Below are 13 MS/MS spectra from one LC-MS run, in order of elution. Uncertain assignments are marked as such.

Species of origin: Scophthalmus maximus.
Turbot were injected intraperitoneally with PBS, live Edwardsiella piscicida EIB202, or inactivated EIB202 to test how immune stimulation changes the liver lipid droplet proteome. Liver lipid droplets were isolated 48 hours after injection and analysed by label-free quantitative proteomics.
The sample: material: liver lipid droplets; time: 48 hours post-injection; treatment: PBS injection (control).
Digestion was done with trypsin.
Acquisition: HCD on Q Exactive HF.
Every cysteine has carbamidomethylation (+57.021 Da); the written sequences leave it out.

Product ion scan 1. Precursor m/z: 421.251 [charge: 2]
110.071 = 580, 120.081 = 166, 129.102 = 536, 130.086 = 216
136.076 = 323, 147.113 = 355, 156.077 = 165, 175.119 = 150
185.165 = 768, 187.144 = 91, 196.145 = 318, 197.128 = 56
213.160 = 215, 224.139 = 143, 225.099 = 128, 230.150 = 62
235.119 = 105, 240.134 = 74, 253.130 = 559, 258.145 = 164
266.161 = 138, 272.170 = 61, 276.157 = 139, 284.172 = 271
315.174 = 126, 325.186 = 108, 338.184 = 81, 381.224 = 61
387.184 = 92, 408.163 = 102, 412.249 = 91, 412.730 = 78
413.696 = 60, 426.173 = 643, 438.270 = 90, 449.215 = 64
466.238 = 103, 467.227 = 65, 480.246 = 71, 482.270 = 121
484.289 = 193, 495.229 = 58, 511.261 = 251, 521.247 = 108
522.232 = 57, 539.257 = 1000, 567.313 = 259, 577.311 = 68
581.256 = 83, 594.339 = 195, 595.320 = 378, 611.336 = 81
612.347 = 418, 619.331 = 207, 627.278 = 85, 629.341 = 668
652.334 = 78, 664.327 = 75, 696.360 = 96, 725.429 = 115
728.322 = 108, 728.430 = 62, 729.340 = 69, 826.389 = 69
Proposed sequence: unknown
Several fragments fit a peptide of similar m/z: HSSNLIQSLHK, charge 3, m/z 421.90; its peaks: y1 147.11, b2 225.10, y2 284.17, b4 426.17, y4 484.29, b5 539.26, y5 612.35, y6 725.43

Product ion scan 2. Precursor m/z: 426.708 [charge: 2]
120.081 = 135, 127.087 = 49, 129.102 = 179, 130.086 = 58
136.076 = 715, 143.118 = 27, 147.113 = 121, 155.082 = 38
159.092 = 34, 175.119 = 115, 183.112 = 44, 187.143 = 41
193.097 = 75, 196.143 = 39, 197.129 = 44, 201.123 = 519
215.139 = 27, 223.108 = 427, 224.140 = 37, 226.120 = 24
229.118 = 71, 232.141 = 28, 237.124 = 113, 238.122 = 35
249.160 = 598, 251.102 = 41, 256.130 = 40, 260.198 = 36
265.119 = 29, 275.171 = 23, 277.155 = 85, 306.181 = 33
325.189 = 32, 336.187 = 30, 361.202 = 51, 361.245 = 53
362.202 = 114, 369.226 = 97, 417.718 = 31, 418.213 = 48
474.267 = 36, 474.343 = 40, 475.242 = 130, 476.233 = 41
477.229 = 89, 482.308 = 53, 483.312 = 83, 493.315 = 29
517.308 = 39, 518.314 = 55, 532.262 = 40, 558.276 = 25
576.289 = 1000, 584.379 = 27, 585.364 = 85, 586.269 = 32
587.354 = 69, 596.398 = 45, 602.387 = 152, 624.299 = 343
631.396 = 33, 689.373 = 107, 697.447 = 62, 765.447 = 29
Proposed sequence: DLFDSGAK - fairly high
Source protein: Protein FAM136A (fam136a, A0A2U9CHH7); Location: 92-99
Assignments:
120.081 = 135 = imm F, 127.087 = 49 = unassigned, 129.102 = 179 = y1-H2O, 130.086 = 58 = y1-NH3
136.076 = 715 = unassigned, 143.118 = 27 = unassigned, 147.113 = 121 = y1, 155.082 = 38 = unassigned
159.092 = 34 = unassigned, 175.119 = 115 = unassigned, 183.112 = 44 = unassigned, 187.143 = 41 = unassigned
193.097 = 75 = unassigned, 196.143 = 39 = unassigned, 197.129 = 44 = unassigned, 201.123 = 519 = a2
215.139 = 27 = unassigned, 223.108 = 427 = unassigned, 224.140 = 37 = unassigned, 226.120 = 24 = unassigned
229.118 = 71 = b2, 232.141 = 28 = unassigned, 237.124 = 113 = unassigned, 238.122 = 35 = unassigned
249.160 = 598 = unassigned, 251.102 = 41 = unassigned, 256.130 = 40 = unassigned, 260.198 = 36 = unassigned
265.119 = 29 = unassigned, 275.171 = 23 = y3, 277.155 = 85 = unassigned, 306.181 = 33 = unassigned
325.189 = 32 = unassigned, 336.187 = 30 = unassigned, 361.202 = 51 = unassigned, 361.245 = 53 = unassigned
362.202 = 114 = y4, 369.226 = 97 = unassigned, 417.718 = 31 = unassigned, 418.213 = 48 = unassigned
474.267 = 36 = unassigned, 474.343 = 40 = unassigned, 475.242 = 130 = unassigned, 476.233 = 41 = unassigned
477.229 = 89 = y5, 482.308 = 53 = unassigned, 483.312 = 83 = unassigned, 493.315 = 29 = unassigned
517.308 = 39 = unassigned, 518.314 = 55 = unassigned, 532.262 = 40 = unassigned, 558.276 = 25 = unassigned
576.289 = 1000 = unassigned, 584.379 = 27 = unassigned, 585.364 = 85 = unassigned, 586.269 = 32 = unassigned
587.354 = 69 = unassigned, 596.398 = 45 = unassigned, 602.387 = 152 = unassigned, 624.299 = 343 = y6
631.396 = 33 = unassigned, 689.373 = 107 = unassigned, 697.447 = 62 = unassigned, 765.447 = 29 = unassigned

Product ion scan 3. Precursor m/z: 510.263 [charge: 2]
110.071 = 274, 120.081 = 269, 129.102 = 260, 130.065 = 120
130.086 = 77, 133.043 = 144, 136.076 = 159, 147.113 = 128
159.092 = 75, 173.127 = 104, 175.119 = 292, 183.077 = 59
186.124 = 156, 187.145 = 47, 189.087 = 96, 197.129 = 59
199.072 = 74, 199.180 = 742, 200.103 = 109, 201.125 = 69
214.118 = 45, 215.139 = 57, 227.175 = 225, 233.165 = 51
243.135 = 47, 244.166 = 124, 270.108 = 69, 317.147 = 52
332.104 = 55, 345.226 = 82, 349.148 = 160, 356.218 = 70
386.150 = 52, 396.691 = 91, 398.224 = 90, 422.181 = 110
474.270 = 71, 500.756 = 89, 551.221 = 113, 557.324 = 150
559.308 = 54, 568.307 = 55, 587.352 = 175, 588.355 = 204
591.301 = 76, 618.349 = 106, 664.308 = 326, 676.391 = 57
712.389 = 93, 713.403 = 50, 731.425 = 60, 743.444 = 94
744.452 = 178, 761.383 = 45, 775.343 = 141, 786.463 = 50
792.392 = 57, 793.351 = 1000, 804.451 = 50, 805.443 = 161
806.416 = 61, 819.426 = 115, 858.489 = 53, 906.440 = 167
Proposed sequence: LIELECSR - fairly high
Source protein: Exocyst complex component 3 (exoc3, A0A8D3E4G4); Location: 157-164
Assignments:
110.071 = 274 = unassigned, 120.081 = 269 = unassigned, 129.102 = 260 = unassigned, 130.065 = 120 = unassigned
130.086 = 77 = unassigned, 133.043 = 144 = imm C(cam), 136.076 = 159 = unassigned, 147.113 = 128 = unassigned
159.092 = 75 = unassigned, 173.127 = 104 = unassigned, 175.119 = 292 = y1, 183.077 = 59 = unassigned
186.124 = 156 = unassigned, 187.145 = 47 = unassigned, 189.087 = 96 = unassigned, 197.129 = 59 = unassigned
199.072 = 74 = unassigned, 199.180 = 742 = a2, 200.103 = 109 = unassigned, 201.125 = 69 = unassigned
214.118 = 45 = unassigned, 215.139 = 57 = unassigned, 227.175 = 225 = b2, 233.165 = 51 = unassigned
243.135 = 47 = unassigned, 244.166 = 124 = unassigned, 270.108 = 69 = unassigned, 317.147 = 52 = unassigned
332.104 = 55 = unassigned, 345.226 = 82 = unassigned, 349.148 = 160 = unassigned, 356.218 = 70 = b3
386.150 = 52 = unassigned, 396.691 = 91 = unassigned, 398.224 = 90 = unassigned, 422.181 = 110 = y3
474.270 = 71 = unassigned, 500.756 = 89 = unassigned, 551.221 = 113 = y4, 557.324 = 150 = unassigned
559.308 = 54 = unassigned, 568.307 = 55 = unassigned, 587.352 = 175 = unassigned, 588.355 = 204 = unassigned
591.301 = 76 = unassigned, 618.349 = 106 = unassigned, 664.308 = 326 = y5, 676.391 = 57 = unassigned
712.389 = 93 = unassigned, 713.403 = 50 = unassigned, 731.425 = 60 = unassigned, 743.444 = 94 = unassigned
744.452 = 178 = unassigned, 761.383 = 45 = unassigned, 775.343 = 141 = y6-H2O, 786.463 = 50 = unassigned
792.392 = 57 = unassigned, 793.351 = 1000 = y6, 804.451 = 50 = unassigned, 805.443 = 161 = unassigned
806.416 = 61 = unassigned, 819.426 = 115 = unassigned, 858.489 = 53 = unassigned, 906.440 = 167 = y7
Probably mixed in: CNGVLEGIR, charge 2, m/z 509.26; its peaks: b3 332.10, y3 345.23, y4 474.27, y5 587.35, y7 743.44

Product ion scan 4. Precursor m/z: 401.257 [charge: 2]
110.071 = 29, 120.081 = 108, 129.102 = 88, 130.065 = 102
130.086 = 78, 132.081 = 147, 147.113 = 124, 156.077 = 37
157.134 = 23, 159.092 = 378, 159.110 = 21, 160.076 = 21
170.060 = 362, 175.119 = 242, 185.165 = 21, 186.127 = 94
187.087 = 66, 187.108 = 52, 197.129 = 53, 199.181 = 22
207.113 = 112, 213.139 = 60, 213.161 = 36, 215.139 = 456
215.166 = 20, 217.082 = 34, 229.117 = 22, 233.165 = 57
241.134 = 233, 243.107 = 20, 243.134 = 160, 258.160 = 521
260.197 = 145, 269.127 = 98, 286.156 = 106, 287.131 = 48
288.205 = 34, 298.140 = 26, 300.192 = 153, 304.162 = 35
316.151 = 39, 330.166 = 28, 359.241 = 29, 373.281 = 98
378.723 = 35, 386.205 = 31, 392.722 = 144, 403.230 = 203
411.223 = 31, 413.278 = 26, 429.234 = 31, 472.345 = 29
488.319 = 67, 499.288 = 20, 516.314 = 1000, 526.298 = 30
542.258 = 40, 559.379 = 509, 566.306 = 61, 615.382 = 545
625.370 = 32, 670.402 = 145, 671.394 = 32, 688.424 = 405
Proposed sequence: LESVLLK - fairly high
Assignments:
110.071 = 29 = unassigned, 120.081 = 108 = unassigned, 129.102 = 88 = y1-H2O, 130.065 = 102 = unassigned
130.086 = 78 = y1-NH3, 132.081 = 147 = unassigned, 147.113 = 124 = y1, 156.077 = 37 = unassigned
157.134 = 23 = unassigned, 159.092 = 378 = unassigned, 159.110 = 21 = unassigned, 160.076 = 21 = unassigned
170.060 = 362 = unassigned, 175.119 = 242 = unassigned, 185.165 = 21 = unassigned, 186.127 = 94 = unassigned
187.087 = 66 = unassigned, 187.108 = 52 = unassigned, 197.129 = 53 = unassigned, 199.181 = 22 = unassigned
207.113 = 112 = unassigned, 213.139 = 60 = unassigned, 213.161 = 36 = unassigned, 215.139 = 456 = a2
215.166 = 20 = unassigned, 217.082 = 34 = unassigned, 229.117 = 22 = unassigned, 233.165 = 57 = unassigned
241.134 = 233 = unassigned, 243.107 = 20 = unassigned, 243.134 = 160 = b2, 258.160 = 521 = unassigned
260.197 = 145 = y2, 269.127 = 98 = unassigned, 286.156 = 106 = unassigned, 287.131 = 48 = unassigned
288.205 = 34 = unassigned, 298.140 = 26 = internal-ESV-H2O, 300.192 = 153 = internal-SVL, 304.162 = 35 = unassigned
316.151 = 39 = internal-ESV, 330.166 = 28 = b3, 359.241 = 29 = unassigned, 373.281 = 98 = y3
378.723 = 35 = unassigned, 386.205 = 31 = unassigned, 392.722 = 144 = unassigned, 403.230 = 203 = unassigned
411.223 = 31 = b4-H2O, 413.278 = 26 = internal-SVLL, 429.234 = 31 = b4, 472.345 = 29 = y4
488.319 = 67 = unassigned, 499.288 = 20 = unassigned, 516.314 = 1000 = unassigned, 526.298 = 30 = unassigned
542.258 = 40 = unassigned, 559.379 = 509 = y5, 566.306 = 61 = unassigned, 615.382 = 545 = unassigned
625.370 = 32 = unassigned, 670.402 = 145 = unassigned, 671.394 = 32 = y6-NH3, 688.424 = 405 = y6

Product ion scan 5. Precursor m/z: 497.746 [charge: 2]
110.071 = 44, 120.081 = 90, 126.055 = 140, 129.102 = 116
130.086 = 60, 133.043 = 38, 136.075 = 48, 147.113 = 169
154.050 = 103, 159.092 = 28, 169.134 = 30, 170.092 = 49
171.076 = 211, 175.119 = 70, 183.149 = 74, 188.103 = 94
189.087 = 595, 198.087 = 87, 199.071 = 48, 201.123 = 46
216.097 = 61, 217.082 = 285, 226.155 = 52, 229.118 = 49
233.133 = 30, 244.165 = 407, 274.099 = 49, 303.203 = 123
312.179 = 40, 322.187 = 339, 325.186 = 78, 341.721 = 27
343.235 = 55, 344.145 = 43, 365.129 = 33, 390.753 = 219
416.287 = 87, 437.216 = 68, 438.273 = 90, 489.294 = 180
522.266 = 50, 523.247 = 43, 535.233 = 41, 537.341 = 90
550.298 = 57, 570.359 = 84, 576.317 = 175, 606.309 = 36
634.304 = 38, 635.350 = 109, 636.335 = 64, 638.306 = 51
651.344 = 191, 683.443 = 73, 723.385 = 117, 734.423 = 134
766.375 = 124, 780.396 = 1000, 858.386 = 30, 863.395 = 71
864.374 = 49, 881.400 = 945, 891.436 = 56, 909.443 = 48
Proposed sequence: unassigned

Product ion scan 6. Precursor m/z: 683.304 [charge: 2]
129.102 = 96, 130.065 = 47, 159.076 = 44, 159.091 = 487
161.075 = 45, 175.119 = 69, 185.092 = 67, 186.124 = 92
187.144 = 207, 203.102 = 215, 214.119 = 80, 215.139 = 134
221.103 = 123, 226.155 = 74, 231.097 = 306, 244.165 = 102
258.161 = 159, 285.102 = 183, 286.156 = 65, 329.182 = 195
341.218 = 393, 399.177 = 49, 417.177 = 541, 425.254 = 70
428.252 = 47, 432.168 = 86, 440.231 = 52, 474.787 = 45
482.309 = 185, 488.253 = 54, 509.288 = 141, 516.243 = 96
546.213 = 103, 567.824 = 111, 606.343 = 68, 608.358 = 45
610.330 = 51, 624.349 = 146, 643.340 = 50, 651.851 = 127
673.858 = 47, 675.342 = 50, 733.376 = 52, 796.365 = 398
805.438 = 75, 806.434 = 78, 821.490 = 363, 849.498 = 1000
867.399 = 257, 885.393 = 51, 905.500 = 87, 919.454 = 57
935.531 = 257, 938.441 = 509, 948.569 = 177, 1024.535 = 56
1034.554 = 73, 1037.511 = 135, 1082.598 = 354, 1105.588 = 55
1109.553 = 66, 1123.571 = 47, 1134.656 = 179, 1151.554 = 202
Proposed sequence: no confident match
Several fragments fit a peptide of similar m/z: M[+15.9949]HFNPELPPLR, charge 2, m/z 683.85; its peaks: y1 175.12, b2 285.10, b3 432.17, y4 482.31, b4 546.21, y7 821.49, b7 885.39, y8 935.53, y9 1082.60

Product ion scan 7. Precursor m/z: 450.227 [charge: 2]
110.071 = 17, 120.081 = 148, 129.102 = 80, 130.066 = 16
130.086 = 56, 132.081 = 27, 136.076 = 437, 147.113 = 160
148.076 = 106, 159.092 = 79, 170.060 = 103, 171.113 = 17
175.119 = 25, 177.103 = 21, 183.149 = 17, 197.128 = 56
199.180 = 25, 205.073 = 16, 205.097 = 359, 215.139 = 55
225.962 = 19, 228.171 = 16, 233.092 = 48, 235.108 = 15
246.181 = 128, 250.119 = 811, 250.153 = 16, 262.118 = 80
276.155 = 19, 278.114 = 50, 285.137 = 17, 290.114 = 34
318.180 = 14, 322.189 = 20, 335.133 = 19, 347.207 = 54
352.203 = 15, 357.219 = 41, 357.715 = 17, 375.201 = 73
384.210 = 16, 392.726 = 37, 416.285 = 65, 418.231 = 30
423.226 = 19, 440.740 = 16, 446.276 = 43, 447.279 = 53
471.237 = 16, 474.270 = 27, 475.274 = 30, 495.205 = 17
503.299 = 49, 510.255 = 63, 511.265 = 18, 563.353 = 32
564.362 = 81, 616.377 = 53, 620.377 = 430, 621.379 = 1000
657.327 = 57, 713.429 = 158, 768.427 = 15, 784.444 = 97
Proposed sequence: EIFSFEK - medium; or FTDLFEK - very low
The evidence is split between these peptides.
Assignments (best match):
110.071 = 17 = unassigned, 120.081 = 148 = imm F, 129.102 = 80 = y1-H2O, 130.066 = 16 = unassigned
130.086 = 56 = y1-NH3, 132.081 = 27 = unassigned, 136.076 = 437 = unassigned, 147.113 = 160 = y1
148.076 = 106 = unassigned, 159.092 = 79 = unassigned, 170.060 = 103 = unassigned, 171.113 = 17 = unassigned
175.119 = 25 = unassigned, 177.103 = 21 = unassigned, 183.149 = 17 = unassigned, 197.128 = 56 = unassigned
199.180 = 25 = unassigned, 205.073 = 16 = unassigned, 205.097 = 359 = unassigned, 215.139 = 55 = a2
225.962 = 19 = unassigned, 228.171 = 16 = unassigned, 233.092 = 48 = unassigned, 235.108 = 15 = unassigned
246.181 = 128 = unassigned, 250.119 = 811 = unassigned, 250.153 = 16 = unassigned, 262.118 = 80 = unassigned
276.155 = 19 = y2, 278.114 = 50 = unassigned, 285.137 = 17 = unassigned, 290.114 = 34 = unassigned
318.180 = 14 = unassigned, 322.189 = 20 = unassigned, 335.133 = 19 = unassigned, 347.207 = 54 = unassigned
352.203 = 15 = unassigned, 357.219 = 41 = unassigned, 357.715 = 17 = unassigned, 375.201 = 73 = unassigned
384.210 = 16 = unassigned, 392.726 = 37 = unassigned, 416.285 = 65 = unassigned, 418.231 = 30 = unassigned
423.226 = 19 = y3, 440.740 = 16 = unassigned, 446.276 = 43 = unassigned, 447.279 = 53 = unassigned
471.237 = 16 = unassigned, 474.270 = 27 = unassigned, 475.274 = 30 = unassigned, 495.205 = 17 = unassigned
503.299 = 49 = unassigned, 510.255 = 63 = y4, 511.265 = 18 = unassigned, 563.353 = 32 = unassigned
564.362 = 81 = unassigned, 616.377 = 53 = unassigned, 620.377 = 430 = unassigned, 621.379 = 1000 = unassigned
657.327 = 57 = y5, 713.429 = 158 = unassigned, 768.427 = 15 = unassigned, 784.444 = 97 = unassigned

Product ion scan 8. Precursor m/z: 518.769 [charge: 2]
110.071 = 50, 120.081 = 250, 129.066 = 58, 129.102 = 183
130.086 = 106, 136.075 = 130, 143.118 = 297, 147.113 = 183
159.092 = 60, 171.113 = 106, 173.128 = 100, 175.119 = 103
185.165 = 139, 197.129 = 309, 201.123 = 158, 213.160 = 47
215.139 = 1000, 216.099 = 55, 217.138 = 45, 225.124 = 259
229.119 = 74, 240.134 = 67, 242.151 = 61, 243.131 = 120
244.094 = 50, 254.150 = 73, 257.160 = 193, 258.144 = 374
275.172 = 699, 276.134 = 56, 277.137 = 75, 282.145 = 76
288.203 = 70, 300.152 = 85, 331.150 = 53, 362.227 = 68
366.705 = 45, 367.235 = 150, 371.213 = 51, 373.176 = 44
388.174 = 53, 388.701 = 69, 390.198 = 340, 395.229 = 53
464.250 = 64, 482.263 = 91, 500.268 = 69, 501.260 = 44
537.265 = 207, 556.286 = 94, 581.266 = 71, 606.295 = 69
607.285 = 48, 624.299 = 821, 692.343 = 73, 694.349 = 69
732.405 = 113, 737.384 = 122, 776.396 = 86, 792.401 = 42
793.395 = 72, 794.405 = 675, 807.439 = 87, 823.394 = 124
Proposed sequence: ELEKFDKQ - low
Assignments:
110.071 = 50 = unassigned, 120.081 = 250 = imm F, 129.066 = 58 = y1-H2O, 129.102 = 183 = unassigned
130.086 = 106 = unassigned, 136.075 = 130 = unassigned, 143.118 = 297 = unassigned, 147.113 = 183 = unassigned
159.092 = 60 = unassigned, 171.113 = 106 = unassigned, 173.128 = 100 = unassigned, 175.119 = 103 = unassigned
185.165 = 139 = unassigned, 197.129 = 309 = unassigned, 201.123 = 158 = unassigned, 213.160 = 47 = unassigned
215.139 = 1000 = a2, 216.099 = 55 = unassigned, 217.138 = 45 = unassigned, 225.124 = 259 = b2-H2O
229.119 = 74 = unassigned, 240.134 = 67 = unassigned, 242.151 = 61 = unassigned, 243.131 = 120 = b2
244.094 = 50 = unassigned, 254.150 = 73 = unassigned, 257.160 = 193 = y2-H2O, 258.144 = 374 = y2-NH3
275.172 = 699 = y2, 276.134 = 56 = unassigned, 277.137 = 75 = unassigned, 282.145 = 76 = unassigned
288.203 = 70 = unassigned, 300.152 = 85 = unassigned, 331.150 = 53 = unassigned, 362.227 = 68 = unassigned
366.705 = 45 = unassigned, 367.235 = 150 = unassigned, 371.213 = 51 = unassigned, 373.176 = 44 = y3-NH3
388.174 = 53 = unassigned, 388.701 = 69 = y6-H2O 2+, 390.198 = 340 = y3, 395.229 = 53 = unassigned
464.250 = 64 = unassigned, 482.263 = 91 = b4-H2O, 500.268 = 69 = b4, 501.260 = 44 = unassigned
537.265 = 207 = y4, 556.286 = 94 = unassigned, 581.266 = 71 = unassigned, 606.295 = 69 = unassigned
607.285 = 48 = unassigned, 624.299 = 821 = unassigned, 692.343 = 73 = unassigned, 694.349 = 69 = unassigned
732.405 = 113 = unassigned, 737.384 = 122 = unassigned, 776.396 = 86 = y6-H2O, 792.401 = 42 = unassigned
793.395 = 72 = unassigned, 794.405 = 675 = y6, 807.439 = 87 = unassigned, 823.394 = 124 = unassigned

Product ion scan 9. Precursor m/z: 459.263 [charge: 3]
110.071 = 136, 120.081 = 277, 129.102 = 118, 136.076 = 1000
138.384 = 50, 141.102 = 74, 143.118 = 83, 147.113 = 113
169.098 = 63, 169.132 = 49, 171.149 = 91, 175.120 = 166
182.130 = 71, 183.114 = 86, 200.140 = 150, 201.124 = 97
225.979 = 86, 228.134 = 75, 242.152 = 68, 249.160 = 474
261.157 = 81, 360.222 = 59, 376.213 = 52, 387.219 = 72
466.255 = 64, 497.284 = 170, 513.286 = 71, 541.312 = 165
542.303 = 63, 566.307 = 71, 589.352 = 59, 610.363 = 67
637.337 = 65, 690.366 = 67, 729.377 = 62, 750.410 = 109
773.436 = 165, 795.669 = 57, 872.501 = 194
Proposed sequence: YIQVVYLHVNK - high
Assignments:
110.071 = 136 = imm H, 120.081 = 277 = unassigned, 129.102 = 118 = y1-H2O, 136.076 = 1000 = imm Y
138.384 = 50 = unassigned, 141.102 = 74 = unassigned, 143.118 = 83 = unassigned, 147.113 = 113 = y1
169.098 = 63 = unassigned, 169.132 = 49 = unassigned, 171.149 = 91 = unassigned, 175.120 = 166 = unassigned
182.130 = 71 = unassigned, 183.114 = 86 = unassigned, 200.140 = 150 = internal-QV-CO, 201.124 = 97 = unassigned
225.979 = 86 = unassigned, 228.134 = 75 = internal-QV, 242.152 = 68 = internal-IQ, 249.160 = 474 = a2
261.157 = 81 = y2, 360.222 = 59 = y3, 376.213 = 52 = unassigned, 387.219 = 72 = y6 2+
466.255 = 64 = unassigned, 497.284 = 170 = y4, 513.286 = 71 = internal-VYLH, 541.312 = 165 = unassigned
542.303 = 63 = unassigned, 566.307 = 71 = unassigned, 589.352 = 59 = unassigned, 610.363 = 67 = y5
637.337 = 65 = unassigned, 690.366 = 67 = unassigned, 729.377 = 62 = unassigned, 750.410 = 109 = unassigned
773.436 = 165 = y6, 795.669 = 57 = unassigned, 872.501 = 194 = y7

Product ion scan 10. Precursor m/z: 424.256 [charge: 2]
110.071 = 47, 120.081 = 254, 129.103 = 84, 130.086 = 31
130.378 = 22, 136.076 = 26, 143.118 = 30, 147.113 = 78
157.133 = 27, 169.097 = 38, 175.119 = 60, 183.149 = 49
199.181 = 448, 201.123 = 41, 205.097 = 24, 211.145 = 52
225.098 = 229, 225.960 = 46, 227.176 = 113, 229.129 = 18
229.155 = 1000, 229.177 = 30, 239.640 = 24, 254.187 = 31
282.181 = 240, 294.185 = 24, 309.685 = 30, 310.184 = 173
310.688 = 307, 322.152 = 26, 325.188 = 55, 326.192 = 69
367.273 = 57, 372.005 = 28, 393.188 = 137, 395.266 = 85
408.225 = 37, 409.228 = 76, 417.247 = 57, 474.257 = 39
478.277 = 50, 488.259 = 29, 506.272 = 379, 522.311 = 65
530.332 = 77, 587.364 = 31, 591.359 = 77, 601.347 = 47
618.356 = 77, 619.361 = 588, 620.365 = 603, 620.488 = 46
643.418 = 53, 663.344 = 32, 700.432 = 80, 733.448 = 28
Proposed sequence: FGLLLER - medium
Assignments:
110.071 = 47 = unassigned, 120.081 = 254 = imm F, 129.103 = 84 = unassigned, 130.086 = 31 = unassigned
130.378 = 22 = unassigned, 136.076 = 26 = unassigned, 143.118 = 30 = unassigned, 147.113 = 78 = unassigned
157.133 = 27 = unassigned, 169.097 = 38 = unassigned, 175.119 = 60 = y1, 183.149 = 49 = unassigned
199.181 = 448 = unassigned, 201.123 = 41 = unassigned, 205.097 = 24 = b2, 211.145 = 52 = unassigned
225.098 = 229 = unassigned, 225.960 = 46 = unassigned, 227.176 = 113 = unassigned, 229.129 = 18 = unassigned
229.155 = 1000 = unassigned, 229.177 = 30 = unassigned, 239.640 = 24 = unassigned, 254.187 = 31 = unassigned
282.181 = 240 = unassigned, 294.185 = 24 = unassigned, 309.685 = 30 = unassigned, 310.184 = 173 = unassigned
310.688 = 307 = unassigned, 322.152 = 26 = unassigned, 325.188 = 55 = unassigned, 326.192 = 69 = unassigned
367.273 = 57 = unassigned, 372.005 = 28 = unassigned, 393.188 = 137 = unassigned, 395.266 = 85 = unassigned
408.225 = 37 = unassigned, 409.228 = 76 = unassigned, 417.247 = 57 = y3, 474.257 = 39 = unassigned
478.277 = 50 = unassigned, 488.259 = 29 = unassigned, 506.272 = 379 = unassigned, 522.311 = 65 = unassigned
530.332 = 77 = y4, 587.364 = 31 = unassigned, 591.359 = 77 = unassigned, 601.347 = 47 = unassigned
618.356 = 77 = unassigned, 619.361 = 588 = unassigned, 620.365 = 603 = unassigned, 620.488 = 46 = unassigned
643.418 = 53 = y5, 663.344 = 32 = unassigned, 700.432 = 80 = y6, 733.448 = 28 = unassigned

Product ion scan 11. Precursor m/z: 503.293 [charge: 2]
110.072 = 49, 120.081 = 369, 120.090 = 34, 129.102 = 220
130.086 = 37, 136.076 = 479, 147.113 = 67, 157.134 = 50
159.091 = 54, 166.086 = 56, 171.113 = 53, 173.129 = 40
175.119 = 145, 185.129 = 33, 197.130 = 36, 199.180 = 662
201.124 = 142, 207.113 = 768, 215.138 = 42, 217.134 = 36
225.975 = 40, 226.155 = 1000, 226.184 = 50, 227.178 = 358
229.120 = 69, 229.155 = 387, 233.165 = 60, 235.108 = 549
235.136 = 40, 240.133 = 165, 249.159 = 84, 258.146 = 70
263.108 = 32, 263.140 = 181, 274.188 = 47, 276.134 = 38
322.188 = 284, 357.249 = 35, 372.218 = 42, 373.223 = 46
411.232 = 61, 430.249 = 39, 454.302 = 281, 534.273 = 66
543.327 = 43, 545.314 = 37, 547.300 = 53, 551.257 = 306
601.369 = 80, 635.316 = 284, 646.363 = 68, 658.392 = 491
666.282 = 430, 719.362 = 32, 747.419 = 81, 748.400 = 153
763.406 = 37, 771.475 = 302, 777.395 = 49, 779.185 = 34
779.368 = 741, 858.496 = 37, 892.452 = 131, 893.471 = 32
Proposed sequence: no reliable match

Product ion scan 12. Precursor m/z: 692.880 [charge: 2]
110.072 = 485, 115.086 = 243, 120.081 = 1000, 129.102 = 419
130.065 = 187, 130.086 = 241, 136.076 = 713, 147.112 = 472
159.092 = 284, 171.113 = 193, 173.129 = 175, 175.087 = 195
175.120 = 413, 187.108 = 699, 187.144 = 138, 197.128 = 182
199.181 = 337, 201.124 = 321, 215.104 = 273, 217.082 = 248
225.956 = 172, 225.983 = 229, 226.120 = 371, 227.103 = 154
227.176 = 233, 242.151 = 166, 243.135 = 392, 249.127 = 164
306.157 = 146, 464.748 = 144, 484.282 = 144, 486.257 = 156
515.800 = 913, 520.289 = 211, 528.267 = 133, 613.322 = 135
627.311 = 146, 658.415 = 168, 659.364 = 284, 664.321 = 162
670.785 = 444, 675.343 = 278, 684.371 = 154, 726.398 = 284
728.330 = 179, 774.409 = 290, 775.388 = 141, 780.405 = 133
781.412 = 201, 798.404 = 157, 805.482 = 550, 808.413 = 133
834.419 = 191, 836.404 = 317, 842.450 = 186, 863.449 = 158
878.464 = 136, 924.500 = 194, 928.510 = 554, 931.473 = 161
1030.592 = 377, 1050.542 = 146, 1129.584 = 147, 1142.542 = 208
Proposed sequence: not identified

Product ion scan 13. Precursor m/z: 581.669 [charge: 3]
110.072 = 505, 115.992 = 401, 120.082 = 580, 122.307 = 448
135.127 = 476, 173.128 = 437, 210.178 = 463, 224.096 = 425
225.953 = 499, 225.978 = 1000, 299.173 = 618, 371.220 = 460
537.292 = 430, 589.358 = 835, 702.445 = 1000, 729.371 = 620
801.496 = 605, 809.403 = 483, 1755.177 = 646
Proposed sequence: VQALTTDVNVIIESLK - fairly high
Assignments:
110.072 = 505 = unassigned, 115.992 = 401 = unassigned, 120.082 = 580 = unassigned, 122.307 = 448 = unassigned
135.127 = 476 = unassigned, 173.128 = 437 = unassigned, 210.178 = 463 = unassigned, 224.096 = 425 = unassigned
225.953 = 499 = unassigned, 225.978 = 1000 = unassigned, 299.173 = 618 = b3, 371.220 = 460 = unassigned
537.292 = 430 = unassigned, 589.358 = 835 = y5, 702.445 = 1000 = y6, 729.371 = 620 = b7
801.496 = 605 = y7, 809.403 = 483 = unassigned, 1755.177 = 646 = unassigned